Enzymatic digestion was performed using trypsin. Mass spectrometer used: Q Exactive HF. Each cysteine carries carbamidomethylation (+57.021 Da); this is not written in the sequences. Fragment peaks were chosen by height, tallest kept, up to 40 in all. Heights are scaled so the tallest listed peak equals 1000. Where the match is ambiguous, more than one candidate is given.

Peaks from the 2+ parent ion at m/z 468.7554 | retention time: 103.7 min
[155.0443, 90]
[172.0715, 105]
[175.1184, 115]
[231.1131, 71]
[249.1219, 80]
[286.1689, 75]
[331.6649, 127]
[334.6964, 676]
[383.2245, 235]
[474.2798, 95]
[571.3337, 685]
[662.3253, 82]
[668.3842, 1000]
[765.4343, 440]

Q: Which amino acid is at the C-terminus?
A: That is arginine (R).

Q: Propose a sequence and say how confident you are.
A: GNPPPWLR (confident)

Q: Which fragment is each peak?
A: b2-NH3 at 155.0443, b2 at 172.0715, y1 at 175.1184, y4^2 at 286.1689, y5^2 at 334.6964, y6^2 at 383.2245, y3 at 474.2798, y4 at 571.3337, y5 at 668.3842, y6 at 765.4343

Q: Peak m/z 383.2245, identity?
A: The peak at m/z 383.2245 belongs to y6^2, i.e. the last 6 residues (PPPWLR), charge 2+.

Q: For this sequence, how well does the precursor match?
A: Since the calculated m/z is 468.7561, the error works out to -1.6 ppm.

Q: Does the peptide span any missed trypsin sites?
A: No.